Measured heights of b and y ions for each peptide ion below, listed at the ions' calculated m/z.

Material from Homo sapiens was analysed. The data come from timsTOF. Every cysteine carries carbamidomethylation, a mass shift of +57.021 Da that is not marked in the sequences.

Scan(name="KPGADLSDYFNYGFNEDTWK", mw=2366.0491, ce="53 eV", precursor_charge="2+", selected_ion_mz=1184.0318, mz=[333.192, 434.240, 469.241, 678.309, 784.384, 939.421, 996.442, 1273.548, 1428.643], int=[65, 88, 100, 85, 62, 38, 14, 45, 43], ion=["y2", "y3", "b5", "y5", "b8", "y7", "y8", "y10", "b13"])

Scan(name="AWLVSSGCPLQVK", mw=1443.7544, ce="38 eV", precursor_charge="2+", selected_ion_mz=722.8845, mz=[258.124, 371.208, 374.240, 470.276, 487.324, 584.377, 744.407, 801.429, 861.392, 888.461, 975.493, 1074.561, 1187.645], int=[73, 60, 15, 46, 21, 70, 38, 60, 32, 17, 100, 86, 55], ion=["b2", "b3", "y3", "b4", "y4", "y5", "y6", "y7", "b8", "y8", "y9", "y10", "y11"])

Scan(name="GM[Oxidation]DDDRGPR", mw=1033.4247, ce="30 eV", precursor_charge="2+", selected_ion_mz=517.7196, mz=[272.172, 329.193, 485.294, 763.268, 860.320], int=[75, 100, 20, 75, 66], ion=["y2", "y3", "y4", "b7", "b8"])

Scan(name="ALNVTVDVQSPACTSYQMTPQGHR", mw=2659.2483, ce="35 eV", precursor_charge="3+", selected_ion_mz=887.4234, mz=[299.171, 369.199, 398.240, 497.258, 499.287, 594.311, 598.356, 653.304, 695.358, 713.383, 733.319, 812.451, 817.364, 826.399, 860.880, 924.909, 954.457, 974.444, 1027.542, 1031.957, 1081.491, 1132.015, 1181.549, 1195.632], int=[75, 43, 69, 41, 43, 37, 23, 25, 10, 37, 63, 31, 20, 9, 40, 54, 10, 18, 31, 37, 38, 100, 18, 18], ion=["b3", "y3", "b4", "y4", "b5", "y5", "b6", "y11++", "y6", "b7", "y12++", "b8", "y14++", "y7", "y15++", "y16++", "y8", "y17++", "b10", "y18++", "y19++", "y20++", "y21++", "b12"])

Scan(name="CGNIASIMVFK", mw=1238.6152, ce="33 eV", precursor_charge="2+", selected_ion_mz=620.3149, mz=[218.059, 294.181, 332.102, 393.250, 445.186, 524.290, 637.374, 716.340, 724.406, 795.443, 908.527, 1022.570, 1079.592], int=[47, 64, 100, 50, 57, 45, 41, 70, 79, 27, 29, 51, 36], ion=["b2", "y2", "b3", "y3", "b4", "y4", "y5", "b7", "y6", "y7", "y8", "y9", "y10"])

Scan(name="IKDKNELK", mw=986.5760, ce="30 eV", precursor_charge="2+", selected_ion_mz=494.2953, mz=[260.197, 503.282, 599.351, 631.377, 746.404, 841.478, 874.499], int=[56, 49, 45, 67, 100, 25, 37], ion=["y2", "y4", "b5", "y5", "y6", "b7", "y7"])

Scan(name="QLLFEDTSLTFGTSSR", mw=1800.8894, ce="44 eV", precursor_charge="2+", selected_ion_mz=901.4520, mz=[355.234, 450.231, 502.302, 507.252, 631.345, 654.321, 746.372, 755.368, 847.420, 868.452, 955.484, 1056.532, 1171.559, 1447.670], int=[92, 78, 70, 53, 93, 97, 35, 88, 38, 58, 47, 100, 97, 78], ion=["b3", "y4", "b4", "y5", "b5", "y6", "b6", "y7", "b7", "y8", "y9", "y10", "y11", "y13"])

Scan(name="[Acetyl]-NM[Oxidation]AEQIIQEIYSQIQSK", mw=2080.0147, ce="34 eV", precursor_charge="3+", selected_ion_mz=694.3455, mz=[362.203, 475.287, 603.346, 612.317, 690.378, 853.441, 966.525, 1095.568], int=[33, 58, 37, 100, 54, 35, 28, 43], ion=["y3", "y4", "y5", "y10++", "y6", "y7", "y8", "y9"])

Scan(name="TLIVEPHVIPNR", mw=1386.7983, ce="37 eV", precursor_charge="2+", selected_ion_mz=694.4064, mz=[328.223, 386.215, 427.292, 499.299, 556.334, 598.367, 735.426, 790.446, 832.479, 889.514, 961.521, 1002.598, 1060.590, 1173.674], int=[96, 88, 60, 69, 39, 37, 29, 24, 100, 48, 32, 38, 78, 54], ion=["b3", "y3", "b4", "y4", "b5", "y5", "y6", "b7", "y7", "b8", "y8", "b9", "y9", "y10"])